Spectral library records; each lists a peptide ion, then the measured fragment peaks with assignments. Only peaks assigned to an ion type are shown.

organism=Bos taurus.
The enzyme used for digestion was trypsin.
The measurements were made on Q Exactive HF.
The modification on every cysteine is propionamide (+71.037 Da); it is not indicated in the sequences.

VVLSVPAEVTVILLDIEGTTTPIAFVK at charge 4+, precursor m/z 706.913
1391.728 0.155 (y13)
1163.622 0.321 (y11)
1145.619 0.305 (y11-H2O)
1034.586 0.628 (y10)
1016.568 0.206 (y10-H2O)
977.567 0.256 (y9)
876.509 0.394 (y8)
777.440 0.113 (b8-H2O)
775.469 0.309 (y7)
696.383 0.101 (y13(2+))
674.422 1.000 (y6)
597.320 0.183 (int. PAEVTV)
498.329 0.161 (b5)
480.317 0.320 (b5-H2O)
471.246 0.103 (int. LDIE)
464.284 0.242 (y4)
455.284 0.254 (int. ILLD)
427.290 0.126 (int. TVIL)
399.258 0.118 (b4)
397.207 0.345 (int. VPAE)
393.249 0.139 (y3)
381.249 0.319 (b4-H2O)
358.160 0.110 (int. DIE)
342.203 0.403 (int. LLD)
337.714 0.187 (y6(2+))
314.207 0.130 (int. TVI)
312.229 0.150 (b3)
298.139 0.259 (int. PAE)
282.180 0.227 (int. PIA)
246.181 0.160 (y2)
243.133 0.122 (int. IE)
229.118 0.185 (int. EV)
227.176 0.261 (int. IL)
215.137 0.088 (int. IE-CO)
213.159 0.203 (int. VL)
201.123 0.381 (int. LS)
199.180 0.261 (int. IL-CO)
199.144 0.914 (b2)
Confidence in the match: 99%

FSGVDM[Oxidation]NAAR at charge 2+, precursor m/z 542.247
936.421 0.140 (y9)
849.386 0.184 (y8)
785.387 0.183 (y8-CH4SO)
693.299 0.420 (y6)
629.302 0.266 (y6-CH4SO)
578.273 0.097 (y5)
514.276 0.143 (y5-CH4SO)
468.713 0.077 (y9(2+))
431.235 0.114 (y4)
347.153 0.082 (y6(2+))
292.130 0.078 (b3)
274.118 0.193 (b3-H2O)
235.108 0.250 (b2)
207.113 0.349 (a2)
175.119 0.178 (y1)
120.081 1.000 (imm(F))
104.053 0.398 (imm(M))
Confidence in the match: 99%

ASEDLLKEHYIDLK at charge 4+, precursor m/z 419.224
917.468 0.139 (y7)
899.454 0.207 (y7-H2O)
693.877 0.227 (y11(2+))
579.832 0.125 (y9(2+))
523.286 0.106 (y8(2+))
332.109 0.342 (int. SED)
260.196 1.000 (y2)
242.186 0.102 (y2-H2O)
159.076 0.181 (b2)
147.113 0.640 (y1)
136.076 0.441 (imm(Y))
131.081 0.119 (a2)
130.086 0.334 (y1-NH3)
129.102 0.848 (y1-H2O)
Confidence in the match: 99%